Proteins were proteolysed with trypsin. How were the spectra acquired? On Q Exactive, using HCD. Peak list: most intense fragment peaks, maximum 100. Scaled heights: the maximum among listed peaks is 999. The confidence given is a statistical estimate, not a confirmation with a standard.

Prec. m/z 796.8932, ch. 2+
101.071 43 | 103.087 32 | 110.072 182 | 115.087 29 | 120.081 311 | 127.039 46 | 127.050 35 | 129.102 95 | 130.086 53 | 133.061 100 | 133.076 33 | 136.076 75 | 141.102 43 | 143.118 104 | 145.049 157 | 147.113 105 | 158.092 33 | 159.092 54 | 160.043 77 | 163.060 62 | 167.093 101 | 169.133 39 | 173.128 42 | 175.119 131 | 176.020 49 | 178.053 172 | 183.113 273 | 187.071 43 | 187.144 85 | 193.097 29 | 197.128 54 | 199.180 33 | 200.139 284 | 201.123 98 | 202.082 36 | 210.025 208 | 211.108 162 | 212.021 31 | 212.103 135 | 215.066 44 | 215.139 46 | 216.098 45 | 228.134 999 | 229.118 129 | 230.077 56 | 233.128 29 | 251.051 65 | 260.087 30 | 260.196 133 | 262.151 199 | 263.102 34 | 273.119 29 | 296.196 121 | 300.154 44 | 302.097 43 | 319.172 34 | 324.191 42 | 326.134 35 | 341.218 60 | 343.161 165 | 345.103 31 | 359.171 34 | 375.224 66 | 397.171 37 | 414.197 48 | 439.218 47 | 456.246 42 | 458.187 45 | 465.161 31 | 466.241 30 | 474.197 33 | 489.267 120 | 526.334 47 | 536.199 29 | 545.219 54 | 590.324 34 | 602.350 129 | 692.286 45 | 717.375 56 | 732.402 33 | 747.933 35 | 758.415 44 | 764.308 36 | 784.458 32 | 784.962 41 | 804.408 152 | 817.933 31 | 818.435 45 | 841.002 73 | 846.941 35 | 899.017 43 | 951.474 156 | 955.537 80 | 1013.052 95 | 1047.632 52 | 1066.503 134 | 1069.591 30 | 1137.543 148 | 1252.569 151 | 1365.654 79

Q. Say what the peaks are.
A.
147.113,y1 +K
260.196,y2 +I
375.224,y3 +D
489.267,y4 +N
602.350,y5 +L
717.375,y6 +D
804.408,y7 +S
951.474,y8 +F
1066.503,y9 +D
1137.543,y10 +A
1252.569,y11 +D
1365.654,y12 +L
228.134,b2 +LN
341.218,b3 +L
456.246,b4 +D
129.102,y1-H2O
130.086,y1-NH3
211.108,b2-NH3
324.191,b3-NH3
439.218,b4-NH3
200.139,a2
187.071,internal-DA
201.123,internal-LD-CO
202.082,internal-ND-CO
229.118,internal-LD
230.077,internal-ND
263.102,internal-DF
300.154,internal-LDA
302.097,internal-DAD
343.161,internal-NLD
414.197,internal-NLDA
458.187,internal-DLND
465.161,internal-DFSD
120.081,imm. F

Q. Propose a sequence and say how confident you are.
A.
#1 LNLDADFSDLNDIK	0.99

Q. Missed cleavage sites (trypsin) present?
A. Missed cleavages: none.

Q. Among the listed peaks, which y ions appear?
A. y1, y2, y3, y4, y5, y6, y7, y8, y9, y10, y11 and y12.

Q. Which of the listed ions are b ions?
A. b2, b3 and b4.

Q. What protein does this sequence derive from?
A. Vitellogenin domain-containing protein (BOX15_Mlig024341g3, A0A267GF58), residues 961 to 974; the same sequence is also encoded elsewhere (other genes: 4).